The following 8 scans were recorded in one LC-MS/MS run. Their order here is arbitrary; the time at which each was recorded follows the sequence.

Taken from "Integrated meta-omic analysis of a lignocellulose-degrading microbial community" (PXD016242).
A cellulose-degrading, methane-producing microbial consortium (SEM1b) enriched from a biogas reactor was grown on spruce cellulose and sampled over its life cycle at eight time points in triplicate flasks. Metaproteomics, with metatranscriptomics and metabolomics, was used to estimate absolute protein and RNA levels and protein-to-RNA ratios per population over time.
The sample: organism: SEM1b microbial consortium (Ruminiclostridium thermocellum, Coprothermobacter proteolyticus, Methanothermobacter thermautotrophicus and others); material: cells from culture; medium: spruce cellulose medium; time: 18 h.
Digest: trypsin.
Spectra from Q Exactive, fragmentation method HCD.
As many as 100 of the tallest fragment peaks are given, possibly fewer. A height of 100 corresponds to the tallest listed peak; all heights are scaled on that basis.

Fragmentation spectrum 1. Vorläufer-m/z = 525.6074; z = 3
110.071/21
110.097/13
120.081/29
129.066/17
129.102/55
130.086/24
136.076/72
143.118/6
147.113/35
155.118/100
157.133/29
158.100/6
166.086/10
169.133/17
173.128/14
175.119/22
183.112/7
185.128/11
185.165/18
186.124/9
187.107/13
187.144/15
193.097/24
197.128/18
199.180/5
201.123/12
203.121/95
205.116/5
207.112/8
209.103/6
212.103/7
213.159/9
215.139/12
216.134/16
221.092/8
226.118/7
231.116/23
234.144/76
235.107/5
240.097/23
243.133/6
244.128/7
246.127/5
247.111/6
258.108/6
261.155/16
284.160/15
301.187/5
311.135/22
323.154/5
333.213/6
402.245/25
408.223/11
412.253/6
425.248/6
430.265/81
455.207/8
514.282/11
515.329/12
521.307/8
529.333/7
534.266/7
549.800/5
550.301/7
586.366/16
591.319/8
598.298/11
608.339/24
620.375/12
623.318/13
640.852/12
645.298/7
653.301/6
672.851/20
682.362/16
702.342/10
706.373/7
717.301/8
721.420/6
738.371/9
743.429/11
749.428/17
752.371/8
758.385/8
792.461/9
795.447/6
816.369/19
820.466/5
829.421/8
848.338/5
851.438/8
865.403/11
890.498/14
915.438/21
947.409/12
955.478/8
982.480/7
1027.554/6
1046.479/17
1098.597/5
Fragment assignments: 110.07 is imm(H) | 120.08 is imm(F) | 129.10 is y1-H2O | 130.09 is y1-NH3 | 147.11 is y1 | 203.12 is a2 | 216.13 is y2-H2O | 231.12 is b2 | 234.14 is y2 | 284.16 is internal PVS | 333.21 is y3 | 412.25 is y4-H2O | 430.27 is y4 | 455.21 is internal VM[+15.9949]AH | 514.28 is y9^2+ | 529.33 is y5 | 549.80 is y10^2+ | 550.30 is y10^2+ isotope | 591.32 is y11-CH4SO^2+ | 623.32 is y11^2+ | 640.85 is y12-CH4SO^2+ | 672.85 is y12^2+ | 706.37 is y13-CH4SO^2+ | 738.37 is y13^2+ | 743.43 is y7 | 890.50 is y8 | 947.41 is b8 | 982.48 is b9-CH4SO | 1027.55 is y9 | 1046.48 is b9 | 1098.60 is y10
Interpretation: VMVM[+15.9949]AHFDVVPVSK
Conf.: 0.99
Other possibilities: none found
Eluted at 19.3 min

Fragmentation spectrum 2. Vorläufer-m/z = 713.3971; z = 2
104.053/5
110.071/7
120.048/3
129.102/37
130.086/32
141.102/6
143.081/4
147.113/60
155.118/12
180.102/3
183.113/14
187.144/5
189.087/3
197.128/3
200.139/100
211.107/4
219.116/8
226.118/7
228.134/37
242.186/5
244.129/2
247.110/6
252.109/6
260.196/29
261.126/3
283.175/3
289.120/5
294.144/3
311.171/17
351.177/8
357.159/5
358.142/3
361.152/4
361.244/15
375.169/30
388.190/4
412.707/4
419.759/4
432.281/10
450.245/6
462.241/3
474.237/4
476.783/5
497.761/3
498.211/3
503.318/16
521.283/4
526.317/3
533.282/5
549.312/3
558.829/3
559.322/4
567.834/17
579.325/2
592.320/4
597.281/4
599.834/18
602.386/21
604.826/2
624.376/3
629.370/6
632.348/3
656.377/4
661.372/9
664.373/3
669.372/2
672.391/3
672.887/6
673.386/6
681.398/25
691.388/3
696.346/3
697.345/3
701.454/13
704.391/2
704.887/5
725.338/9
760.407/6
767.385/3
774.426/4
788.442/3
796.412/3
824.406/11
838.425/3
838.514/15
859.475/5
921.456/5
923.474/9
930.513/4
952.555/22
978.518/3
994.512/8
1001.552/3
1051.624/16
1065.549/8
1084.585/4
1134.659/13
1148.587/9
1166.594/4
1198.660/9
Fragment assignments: 104.05 is imm(M) | 110.07 is imm(H) | 129.10 is y1-H2O | 130.09 is y1-NH3 | 143.08 is internal AA | 147.11 is y1 | 200.14 is a2 | 211.11 is b2-NH3 | 219.12 is internal M[+15.9949]V-CO | 226.12 is internal AAT-H2O | 228.13 is b2 | 242.19 is y2-H2O | 244.13 is internal AAT | 247.11 is internal M[+15.9949]V | 252.11 is internal NH | 260.20 is y2 | 261.13 is internal IM[+15.9949] | 311.17 is b3-CH4SO | 351.18 is internal VNH | 357.16 is b3-H2O | 358.14 is b3-NH3 | 361.15 is internal M[+15.9949]VN | 361.24 is y3 | 375.17 is b3 | 412.71 is b7^2+ | 419.76 is y8^2+ | 432.28 is y4 | 450.25 is internal VNHV | 462.24 is b8^2+ | 474.24 is b4 | 476.78 is y9^2+ | 497.76 is b9^2+ | 498.21 is internal M[+15.9949]VNH | 503.32 is y5 | 526.32 is y10^2+ | 533.28 is b10^2+ | 567.83 is y11-CH4SO^2+ | 599.83 is y11^2+ | 602.39 is y6 | 624.38 is y12-CH4SO^2+ | 656.38 is y12^2+ | 681.40 is precursor-CH4SO^2+ | 697.35 is a6 | 701.45 is y7 | 704.39 is precursor-H2O^2+ | 704.89 is precursor-NH3^2+ | 725.34 is b6 | 760.41 is b7-CH4SO | 796.41 is a7 | 824.41 is b7 | 838.51 is y8 | 859.48 is b8-CH4SO | 923.47 is b8 | 930.51 is b9-CH4SO | 952.56 is y9 | 994.51 is b9 | 1001.55 is b10-CH4SO | 1051.62 is y10 | 1065.55 is b10 | 1134.66 is y11-CH4SO | 1148.59 is b11-H2O | 1166.59 is b11 | 1198.66 is y11
Interpretation: NIM[+15.9949]VNHVVAATLK
Conf.: 0.99
Other possibilities: none found
Eluted at 15.4 min

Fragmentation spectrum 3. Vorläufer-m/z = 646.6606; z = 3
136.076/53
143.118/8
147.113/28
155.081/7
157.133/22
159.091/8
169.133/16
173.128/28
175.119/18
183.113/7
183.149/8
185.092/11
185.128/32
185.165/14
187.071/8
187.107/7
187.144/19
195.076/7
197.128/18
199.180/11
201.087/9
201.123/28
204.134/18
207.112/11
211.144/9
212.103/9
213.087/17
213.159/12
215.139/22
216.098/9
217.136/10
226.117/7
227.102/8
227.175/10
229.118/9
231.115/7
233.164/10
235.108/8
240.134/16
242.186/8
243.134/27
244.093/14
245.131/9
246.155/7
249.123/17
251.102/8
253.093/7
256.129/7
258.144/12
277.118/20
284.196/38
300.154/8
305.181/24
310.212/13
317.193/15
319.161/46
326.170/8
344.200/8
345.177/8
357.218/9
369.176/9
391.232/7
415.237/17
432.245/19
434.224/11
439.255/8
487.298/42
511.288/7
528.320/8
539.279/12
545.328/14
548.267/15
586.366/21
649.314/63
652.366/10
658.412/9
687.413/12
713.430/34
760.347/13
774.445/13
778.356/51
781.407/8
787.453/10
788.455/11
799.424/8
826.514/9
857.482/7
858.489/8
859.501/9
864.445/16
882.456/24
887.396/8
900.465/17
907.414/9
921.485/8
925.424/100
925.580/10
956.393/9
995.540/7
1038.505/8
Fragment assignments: 157.13 is a2 | 175.12 is y1 | 185.13 is b2 | 246.16 is y2 | 284.20 is b3 | 317.19 is y3 | 415.24 is b4 | 487.30 is y5 | 528.32 is b5 | 586.37 is y6 | 687.41 is y7 | 774.45 is y8 | 857.48 is y9-CH4SO | 921.49 is y9
Interpretation: ALVMIVGEGM[+15.9949]M[+15.9949]STVGIAAR
Conf.: 0.90
Other possibilities: none found
Eluted at 29.7 min

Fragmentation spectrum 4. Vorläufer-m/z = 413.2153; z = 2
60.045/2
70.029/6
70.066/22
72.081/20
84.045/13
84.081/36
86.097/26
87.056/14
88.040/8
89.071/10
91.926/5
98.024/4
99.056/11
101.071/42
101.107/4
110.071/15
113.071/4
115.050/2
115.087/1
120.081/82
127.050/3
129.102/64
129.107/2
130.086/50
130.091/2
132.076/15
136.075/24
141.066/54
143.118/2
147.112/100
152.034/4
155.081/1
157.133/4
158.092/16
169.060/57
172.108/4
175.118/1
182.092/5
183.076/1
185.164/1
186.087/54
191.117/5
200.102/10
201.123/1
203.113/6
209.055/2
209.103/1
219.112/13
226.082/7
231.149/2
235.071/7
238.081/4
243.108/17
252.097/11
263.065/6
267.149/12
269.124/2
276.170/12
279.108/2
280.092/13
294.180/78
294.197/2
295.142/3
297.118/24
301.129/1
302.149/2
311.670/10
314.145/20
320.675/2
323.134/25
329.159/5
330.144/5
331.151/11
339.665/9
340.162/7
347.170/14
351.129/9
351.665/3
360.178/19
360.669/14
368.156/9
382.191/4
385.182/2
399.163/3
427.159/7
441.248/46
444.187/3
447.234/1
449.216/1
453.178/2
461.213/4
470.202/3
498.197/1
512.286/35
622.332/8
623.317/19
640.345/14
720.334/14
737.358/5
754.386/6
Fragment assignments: 84.05 is imm(Q-NH3) | 84.08 is imm(K-NH3) | 87.06 is imm(N) | 101.07 is imm(Q) | 101.11 is imm(K) | 120.08 is imm(F) | 129.10 is y1-H2O | 130.09 is y1-NH3 | 147.11 is y1 | 158.09 is a2 | 169.06 is b2-NH3 | 172.11 is internal QA-CO | 186.09 is b2 | 191.12 is internal AF-CO | 200.10 is internal QA | 219.11 is internal AF | 243.11 is internal NQ | 267.15 is internal FF-CO | 276.17 is y2-H2O | 294.18 is y2 | 295.14 is internal FF | 297.12 is b3-NH3 | 314.15 is b3 | 320.68 is y5^2+ | 347.17 is internal QAF | 368.16 is b4-NH3 | 385.18 is b4 | 441.25 is y3 | 461.21 is internal NQAF | 512.29 is y4 | 623.32 is y5-NH3 | 640.35 is y5 | 737.36 is y6-NH3 | 754.39 is y6
Interpretation: ANQAFFK
Conf.: 0.99
Other possibilities: none found
Eluted at 13.7 min

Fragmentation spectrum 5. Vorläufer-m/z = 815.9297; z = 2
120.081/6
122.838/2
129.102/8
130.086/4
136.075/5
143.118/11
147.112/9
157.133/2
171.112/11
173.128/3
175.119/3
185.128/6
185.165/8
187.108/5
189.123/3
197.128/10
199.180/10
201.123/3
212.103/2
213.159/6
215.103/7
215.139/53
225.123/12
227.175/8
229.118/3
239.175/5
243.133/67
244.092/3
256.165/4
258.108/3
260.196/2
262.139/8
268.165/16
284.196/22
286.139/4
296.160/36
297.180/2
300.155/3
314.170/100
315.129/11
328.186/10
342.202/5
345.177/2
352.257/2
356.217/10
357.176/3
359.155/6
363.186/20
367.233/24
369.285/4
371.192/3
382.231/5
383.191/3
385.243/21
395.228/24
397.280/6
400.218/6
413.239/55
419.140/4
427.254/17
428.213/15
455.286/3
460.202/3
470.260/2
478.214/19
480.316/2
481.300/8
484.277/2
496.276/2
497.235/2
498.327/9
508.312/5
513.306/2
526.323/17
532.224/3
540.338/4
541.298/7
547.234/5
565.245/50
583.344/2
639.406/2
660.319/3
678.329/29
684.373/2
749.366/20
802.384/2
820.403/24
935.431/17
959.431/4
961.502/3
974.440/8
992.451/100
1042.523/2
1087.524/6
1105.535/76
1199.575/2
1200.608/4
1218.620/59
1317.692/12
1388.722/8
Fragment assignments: 129.10 is y1-H2O | 130.09 is y1-NH3 | 143.12 is internal AV-CO | 147.11 is y1 | 157.13 is internal LA-CO | 171.11 is internal AV | 173.13 is internal LS-CO | 185.13 is internal LA | 185.17 is internal VI-CO | 199.18 is internal IL-CO | 201.12 is internal LS | 213.16 is internal VI | 215.14 is a2 | 225.12 is b2-H2O | 227.18 is internal IL | 243.13 is b2 | 244.09 is internal GDA | 256.17 is internal AAL | 258.11 is internal DAA | 262.14 is y2 | 284.20 is internal LAV | 286.14 is internal LGD | 296.16 is b3-H2O | 314.17 is b3 | 315.13 is internal GDAA | 345.18 is y3-H2O | 357.18 is internal LGDA | 363.19 is y3 | 371.19 is internal DAAL | 385.24 is a4 | 395.23 is b4-H2O | 397.28 is internal LAVI | 413.24 is b4 | 419.14 is internal SDTD | 460.20 is y4-H2O | 478.21 is y4 | 498.33 is a5 | 508.31 is b5-H2O | 526.32 is b5 | 547.23 is y5-H2O | 565.25 is y5 | 639.41 is b6 | 660.32 is y6-H2O | 678.33 is y6 | 749.37 is y7 | 820.40 is y8 | 935.43 is y9 | 974.44 is y10-H2O | 992.45 is y10 | 1087.52 is y11-H2O | 1105.54 is y11 | 1200.61 is y12-H2O | 1218.62 is y12 | 1317.69 is y13 | 1388.72 is y14
Interpretation: ELAVILGDAALSDTDK
Conf.: 0.99
Other possibilities: none found
Eluted at 34.4 min

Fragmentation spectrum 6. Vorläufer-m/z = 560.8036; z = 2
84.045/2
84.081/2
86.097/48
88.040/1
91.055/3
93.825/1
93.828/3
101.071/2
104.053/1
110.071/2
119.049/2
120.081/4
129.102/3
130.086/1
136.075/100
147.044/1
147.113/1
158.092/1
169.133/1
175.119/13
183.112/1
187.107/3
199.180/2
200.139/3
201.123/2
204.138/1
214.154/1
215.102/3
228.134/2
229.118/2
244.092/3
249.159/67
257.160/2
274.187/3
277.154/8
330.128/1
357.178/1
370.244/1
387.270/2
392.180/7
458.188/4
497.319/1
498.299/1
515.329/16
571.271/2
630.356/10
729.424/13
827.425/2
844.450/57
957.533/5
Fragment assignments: 84.05 is imm(Q-NH3) | 86.10 is imm(L/I) | 88.04 is imm(D) | 101.07 is imm(Q) | 136.08 is imm(Y) | 158.09 is y1-NH3 | 175.12 is y1 | 187.11 is internal DV-CO | 201.12 is internal ID-CO | 215.10 is internal DV | 229.12 is internal ID | 244.09 is internal DQ | 249.16 is a2 | 257.16 is y2-NH3 | 274.19 is y2 | 277.15 is b2 | 330.13 is internal DVD | 357.18 is internal DQL | 370.24 is y3-NH3 | 387.27 is y3 | 392.18 is b3 | 458.19 is internal DVDQ | 497.32 is y4-H2O | 498.30 is y4-NH3 | 515.33 is y4 | 630.36 is y5 | 729.42 is y6 | 827.43 is y7-NH3 | 844.45 is y7 | 957.53 is y8
Interpretation: YIDVDQLVR
Conf.: 0.99
Other possibilities: none found
Eluted at 22.4 min

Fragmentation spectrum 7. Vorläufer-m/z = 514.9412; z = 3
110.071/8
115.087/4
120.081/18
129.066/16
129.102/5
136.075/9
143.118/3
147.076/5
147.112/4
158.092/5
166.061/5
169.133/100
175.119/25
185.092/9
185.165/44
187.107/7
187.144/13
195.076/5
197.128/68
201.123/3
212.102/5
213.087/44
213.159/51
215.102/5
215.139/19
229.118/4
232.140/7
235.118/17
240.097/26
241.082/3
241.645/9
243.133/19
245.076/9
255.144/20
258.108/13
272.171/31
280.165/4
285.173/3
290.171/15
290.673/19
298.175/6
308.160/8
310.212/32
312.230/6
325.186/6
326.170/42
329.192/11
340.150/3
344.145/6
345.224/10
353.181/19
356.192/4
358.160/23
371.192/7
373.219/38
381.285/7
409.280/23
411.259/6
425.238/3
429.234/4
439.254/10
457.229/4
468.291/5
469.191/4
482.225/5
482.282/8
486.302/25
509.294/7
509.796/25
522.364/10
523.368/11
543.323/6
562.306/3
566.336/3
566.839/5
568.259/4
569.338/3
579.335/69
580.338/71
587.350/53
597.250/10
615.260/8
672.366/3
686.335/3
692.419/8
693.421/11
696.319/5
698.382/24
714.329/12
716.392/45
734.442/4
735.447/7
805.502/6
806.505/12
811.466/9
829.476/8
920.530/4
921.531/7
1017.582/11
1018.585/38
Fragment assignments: 158.09 is y1-NH3 | 175.12 is y1 | 240.10 is b2-H2O | 241.08 is b2-NH3 | 255.14 is y2-NH3 | 258.11 is b2 | 272.17 is y2 | 285.17 is y5-H2O^2+ | 340.15 is internal LED-H2O | 344.15 is internal EDV | 353.18 is b3-H2O | 356.19 is y3-NH3 | 358.16 is internal LED | 371.19 is b3 | 373.22 is y3 | 429.23 is y11^3+ | 457.23 is internal LEDV | 468.29 is y4-H2O | 482.23 is b4-H2O | 486.30 is y4 | 569.34 is y5-H2O | 587.35 is y5 | 597.25 is b5-H2O | 615.26 is b5 | 686.34 is a6 | 696.32 is b6-H2O | 698.38 is y6-H2O | 714.33 is b6 | 716.39 is y6 | 811.47 is y7-H2O | 829.48 is y7
Interpretation: EQLEDVLETLTPR
Conf.: 0.90
Other possibilities: none found
Eluted at 42.5 min

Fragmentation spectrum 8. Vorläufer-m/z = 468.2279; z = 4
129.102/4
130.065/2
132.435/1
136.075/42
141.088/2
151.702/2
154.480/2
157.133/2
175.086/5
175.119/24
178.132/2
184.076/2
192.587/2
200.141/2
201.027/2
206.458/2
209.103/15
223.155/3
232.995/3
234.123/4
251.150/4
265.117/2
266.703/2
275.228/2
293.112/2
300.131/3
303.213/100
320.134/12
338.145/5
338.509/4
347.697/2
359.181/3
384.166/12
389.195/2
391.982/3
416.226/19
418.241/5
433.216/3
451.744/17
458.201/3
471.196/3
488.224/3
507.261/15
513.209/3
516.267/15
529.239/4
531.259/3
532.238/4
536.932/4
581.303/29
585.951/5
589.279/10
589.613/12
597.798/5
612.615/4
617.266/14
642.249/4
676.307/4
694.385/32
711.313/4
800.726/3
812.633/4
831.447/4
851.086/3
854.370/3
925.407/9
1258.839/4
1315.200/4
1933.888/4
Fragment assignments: 136.08 is imm(Y) | 175.12 is y1 | 209.10 is internal AH | 223.16 is internal HI-CO | 234.12 is a2 | 251.15 is internal HI | 265.12 is internal EY-CO | 293.11 is internal EY | 303.21 is y2 | 320.13 is internal EAH-H2O | 338.15 is internal EAH | 347.70 is y5^2+ | 416.23 is y6^2+ | 418.24 is y3 | 433.22 is internal FRE | 451.74 is y7^2+ | 507.26 is y8-H2O^2+ | 516.27 is y8^2+ | 529.24 is internal HIYD | 536.93 is y12^3+ | 581.30 is y4 | 585.95 is y13^3+ | 589.28 is y9-NH3^2+ | 597.80 is y9^2+ | 676.31 is b5 | 694.39 is y5 | 831.45 is y6
Interpretation: NFREEYEAHIYDKR
Conf.: 0.99
Other possibilities: none found
Eluted at 9.1 min